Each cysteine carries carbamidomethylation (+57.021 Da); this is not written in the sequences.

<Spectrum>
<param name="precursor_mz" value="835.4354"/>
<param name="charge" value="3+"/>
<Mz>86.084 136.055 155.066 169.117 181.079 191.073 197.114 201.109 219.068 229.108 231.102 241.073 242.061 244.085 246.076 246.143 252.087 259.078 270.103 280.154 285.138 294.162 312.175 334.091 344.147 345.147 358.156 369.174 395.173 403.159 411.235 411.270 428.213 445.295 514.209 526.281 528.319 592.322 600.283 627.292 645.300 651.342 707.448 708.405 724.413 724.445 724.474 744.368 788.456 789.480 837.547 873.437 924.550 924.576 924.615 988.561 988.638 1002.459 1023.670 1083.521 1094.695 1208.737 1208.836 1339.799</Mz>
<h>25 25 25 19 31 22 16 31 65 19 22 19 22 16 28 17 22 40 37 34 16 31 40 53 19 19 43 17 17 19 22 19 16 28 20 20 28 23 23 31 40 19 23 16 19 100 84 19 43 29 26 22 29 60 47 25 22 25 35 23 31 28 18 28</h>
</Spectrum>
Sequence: M[Oxidation]ADPTIVEEVMNAVSIPVM[Oxidation]AKAR, 0.90
Modifications: oxidation on M1 and oxidation on M19
Elemental formula: C106H182N28O35S3
Mass error: +14.3 ppm
Bond coverage: 6 of 22
Taxon: Bacillus subtilis
Fragment annotation: 445.295 -> y4, 514.209 -> b5-H2O, 627.292 -> b6-H2O, 645.300 -> b6, 744.368 -> b7, 788.456 -> y7, 837.547 -> y8-CH4SO, 924.576 -> y9-CH4SO, 988.561 -> y9, 1002.459 -> b9, 1083.521 -> b10-H2O

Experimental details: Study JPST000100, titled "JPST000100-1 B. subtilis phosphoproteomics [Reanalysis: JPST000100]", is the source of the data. Sample organism: Bacillus subtilis. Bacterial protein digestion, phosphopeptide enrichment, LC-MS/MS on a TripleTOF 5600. Conditions of this sample: extract: phosphopeptide enrichment. Digested with trypsin. The spectra were recorded on TripleTOF 5600.